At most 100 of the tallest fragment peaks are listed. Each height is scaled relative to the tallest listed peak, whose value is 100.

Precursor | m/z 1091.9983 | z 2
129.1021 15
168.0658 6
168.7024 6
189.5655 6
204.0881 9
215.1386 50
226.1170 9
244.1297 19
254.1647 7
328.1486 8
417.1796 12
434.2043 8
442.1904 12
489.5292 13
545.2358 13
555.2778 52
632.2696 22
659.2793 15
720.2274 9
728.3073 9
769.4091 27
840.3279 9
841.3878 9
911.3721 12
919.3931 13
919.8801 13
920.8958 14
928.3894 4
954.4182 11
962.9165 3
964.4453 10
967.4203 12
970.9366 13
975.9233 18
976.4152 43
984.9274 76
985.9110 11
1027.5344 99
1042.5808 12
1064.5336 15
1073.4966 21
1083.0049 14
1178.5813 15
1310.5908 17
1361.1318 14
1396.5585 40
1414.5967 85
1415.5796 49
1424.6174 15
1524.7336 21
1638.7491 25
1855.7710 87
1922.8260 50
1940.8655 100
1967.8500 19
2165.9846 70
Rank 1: [Acetyl]-MDKQNSQMNASHPETNLPV (confidence 90%)
Modifications: acetylation on the N-terminus
Chemical formula: C89H143N27O33S2
Monoisotopic mass: 2181.9783 Da
Mass error: +1.7 ppm
Intensity explained: 48%
Bonds covered: 8 of 18
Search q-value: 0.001
Marked peaks:
y2	215.1386
internal-DK	244.1297
internal-PET	328.1486
b3	417.1796
internal-PETN	442.1904
b4	545.2358
internal-PETNL	555.2778
b5	659.2793
b6-H2O	728.3073
y7	769.4091
b16-H2O^2+	919.3931
b16-NH3^2+	919.8801
b16^2+	928.3894
b17-H2O^2+	975.9233
b17-NH3^2+	976.4152
b17^2+	984.9274
y10	1064.5336
y11	1178.5813
b12-H2O	1396.5585
b12	1414.5967
y15	1638.7491
b16	1855.7710

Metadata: Taxon: Homo sapiens. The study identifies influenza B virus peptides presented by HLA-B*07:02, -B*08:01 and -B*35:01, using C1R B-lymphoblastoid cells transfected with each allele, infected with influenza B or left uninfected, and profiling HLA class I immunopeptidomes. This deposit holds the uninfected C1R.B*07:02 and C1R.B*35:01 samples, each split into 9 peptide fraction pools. Enzyme field: none; sample not digested. Which instrument? Q Exactive.